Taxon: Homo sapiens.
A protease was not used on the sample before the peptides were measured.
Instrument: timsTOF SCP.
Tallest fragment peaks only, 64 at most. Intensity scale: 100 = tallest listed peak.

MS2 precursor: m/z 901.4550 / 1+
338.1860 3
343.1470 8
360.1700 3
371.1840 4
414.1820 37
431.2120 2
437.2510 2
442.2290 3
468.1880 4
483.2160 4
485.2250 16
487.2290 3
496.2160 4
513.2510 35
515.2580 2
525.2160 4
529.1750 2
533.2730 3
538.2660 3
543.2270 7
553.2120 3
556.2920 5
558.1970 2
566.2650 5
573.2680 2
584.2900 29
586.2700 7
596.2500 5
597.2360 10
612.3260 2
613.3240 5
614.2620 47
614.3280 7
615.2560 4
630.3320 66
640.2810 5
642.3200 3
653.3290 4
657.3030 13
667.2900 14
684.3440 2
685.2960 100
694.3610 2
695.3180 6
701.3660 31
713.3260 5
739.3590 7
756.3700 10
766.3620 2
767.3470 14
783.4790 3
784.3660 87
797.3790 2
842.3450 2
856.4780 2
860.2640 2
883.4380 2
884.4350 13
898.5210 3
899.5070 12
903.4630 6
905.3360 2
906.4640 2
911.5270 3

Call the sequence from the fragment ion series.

The neutral mass is 900.448 Da for the 1+ precursor at m/z 901.4550.

y series read C-terminus first; origin at water plus a proton (19.018):
y? 533.2730: +514.2552 = a gap that this step does not resolve
y? 630.3320: +97.0590 = P
y? 701.3660: +71.0340 = A
Last y ion to MH+: 200.09 = possibly A + E (order not shown)

The b ions, taken from the N-terminus, build up from a proton (1.007):
b? 483.2160: +482.2087 = a gap that this step does not resolve
b? 614.2620: +131.0460 = M
b? 685.2960: +71.0340 = A
b? 784.3660: +99.0700 = V
Last b -> MH+ - H2O (whole peptide): 99.08 = V

The complement of y 533.2730 lies 114.03 from b 483.2160: N

What the steps support is [200.09]APNMAVV; they leave the rest open.

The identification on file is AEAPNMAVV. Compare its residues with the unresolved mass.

200.09 = AE (calculated 200.080)
Its calculated mass is 900.438 Da, and the precursor gives 900.448.

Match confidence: 99%
Labelled peaks:
| m/z | ion |
|---|---|
| 685.2960 | b7 |
| 784.3660 | b8 |
| 630.3320 | y6 |
| 614.2620 | b6 |
| 414.1820 | int APNM |
| 513.2510 | int PNMAV |
| 701.3660 | y7 |
| 767.3470 | b8-NH3 |
| 667.2900 | b7-H2O |
| 657.3030 | a7 |
| 756.3700 | a8 |
| 597.2360 | b6-NH3 |
| 343.1470 | int PNM |
| 586.2700 | a6 |
| 596.2500 | b6-H2O |
| 483.2160 | b5 |
| 615.2560 | b6 isotope |
| 533.2730 | y5 |
| 684.3440 | y7-NH3 |
| 766.3620 | b8-H2O |
| 883.4380 | prec-H2O |